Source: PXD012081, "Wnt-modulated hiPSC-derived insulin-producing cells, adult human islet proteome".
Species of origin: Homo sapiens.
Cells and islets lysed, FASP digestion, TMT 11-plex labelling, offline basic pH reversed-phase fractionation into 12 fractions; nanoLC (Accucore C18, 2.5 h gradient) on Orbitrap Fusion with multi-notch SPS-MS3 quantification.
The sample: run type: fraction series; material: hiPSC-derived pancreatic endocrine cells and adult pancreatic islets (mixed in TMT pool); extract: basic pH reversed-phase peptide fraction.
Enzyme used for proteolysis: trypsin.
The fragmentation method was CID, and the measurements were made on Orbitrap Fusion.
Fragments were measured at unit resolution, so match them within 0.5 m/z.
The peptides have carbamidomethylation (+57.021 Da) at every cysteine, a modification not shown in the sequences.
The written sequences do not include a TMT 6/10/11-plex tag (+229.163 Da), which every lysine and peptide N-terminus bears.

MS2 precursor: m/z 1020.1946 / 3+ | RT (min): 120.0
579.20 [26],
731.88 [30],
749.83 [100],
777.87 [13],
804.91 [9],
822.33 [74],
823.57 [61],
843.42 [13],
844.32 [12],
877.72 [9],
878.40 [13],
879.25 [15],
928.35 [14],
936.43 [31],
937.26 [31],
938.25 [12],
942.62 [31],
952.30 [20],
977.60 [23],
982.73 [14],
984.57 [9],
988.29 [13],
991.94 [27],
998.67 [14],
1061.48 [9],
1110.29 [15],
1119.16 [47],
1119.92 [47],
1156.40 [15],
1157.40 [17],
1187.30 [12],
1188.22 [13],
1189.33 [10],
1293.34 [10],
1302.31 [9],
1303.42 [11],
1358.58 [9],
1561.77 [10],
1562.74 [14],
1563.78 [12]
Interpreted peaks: 822.33 [y5], 937.26 [y6], 1187.30 [y8], 1302.31 [y9], 1561.77 [y12], 952.30 [y15²⁺], 1156.40 [b6], 579.20 [b6²⁺], 749.83 [b9²⁺], 777.87 [b10²⁺], 843.42 [b11²⁺], 879.25 [b12²⁺], 936.43 [b13²⁺], 1061.48 [b15²⁺], 1119.16 [b16²⁺], 1110.29 [b16-NH3²⁺ or b16-H2O²⁺], 938.25 [y6 iso1]
Ranked matches:
- DKLNINPEDGMADYSDPSYVK [90%]
Molecular formula: C126[13C]12H215N28[15N]3O44S
Theoretical neutral mass: 3057.5574 Da
Precursor error: +1.5 ppm
Explained intensity: 52%
Bonds covered: 8 of 20
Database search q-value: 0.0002
Source protein: Cell division cycle 5-like protein (CDC5L, Q99459)
Protein positions: 446-466